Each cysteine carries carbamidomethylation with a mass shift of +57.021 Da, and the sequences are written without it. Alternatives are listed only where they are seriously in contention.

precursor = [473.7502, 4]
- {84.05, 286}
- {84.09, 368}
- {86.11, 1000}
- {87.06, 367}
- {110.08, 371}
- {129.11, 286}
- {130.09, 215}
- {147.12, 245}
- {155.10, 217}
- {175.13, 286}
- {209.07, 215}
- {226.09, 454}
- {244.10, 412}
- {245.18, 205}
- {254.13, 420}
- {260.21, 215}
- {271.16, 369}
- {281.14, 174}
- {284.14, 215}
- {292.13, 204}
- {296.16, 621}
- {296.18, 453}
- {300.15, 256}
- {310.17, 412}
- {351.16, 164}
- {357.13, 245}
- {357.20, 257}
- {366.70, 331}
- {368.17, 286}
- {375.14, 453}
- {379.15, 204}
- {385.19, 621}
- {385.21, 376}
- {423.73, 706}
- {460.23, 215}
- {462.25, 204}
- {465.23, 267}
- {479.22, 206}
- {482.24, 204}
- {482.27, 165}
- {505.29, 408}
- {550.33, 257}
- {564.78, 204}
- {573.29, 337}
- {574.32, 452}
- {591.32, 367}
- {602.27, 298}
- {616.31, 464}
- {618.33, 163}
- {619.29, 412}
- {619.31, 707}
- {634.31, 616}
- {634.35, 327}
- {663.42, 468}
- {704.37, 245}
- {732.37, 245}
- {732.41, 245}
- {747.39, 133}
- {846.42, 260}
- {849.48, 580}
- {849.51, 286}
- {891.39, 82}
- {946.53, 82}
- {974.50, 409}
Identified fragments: y4+ at 505.29, y5+ +E at 634.31, b3+ +NRN at 385.19, b4+ +P at 482.24, b5+ +H at 619.31, b6+ +L at 732.41, b6++ at 366.70, b7+ +N at 846.42, b7++ at 423.73, b8+ +Q at 974.50, b10++ +NG at 573.29, y5-H2O+ at 616.31, b2-NH3+ at 254.13, b3-NH3+ at 368.17, b4-NH3+ at 465.23, b5-NH3+ at 602.27, b10-NH3++ at 564.78, a3+ at 357.20, a5+ at 591.32, int. ENM at 375.14, imm(R) at 129.11
Peptide candidates:
1. NRNPHLNQNGIENMLK	confident
Modifications: none
Formula: C78H130N28O25S
Mass error: +12.4 ppm
Share of listed intensity explained: 38%
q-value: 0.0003
Neutral mass: 1890.972 Da

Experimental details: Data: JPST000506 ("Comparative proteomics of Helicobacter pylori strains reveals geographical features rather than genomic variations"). Conditions of this sample: organism: Helicobacter pylori. Digestion enzyme: trypsin.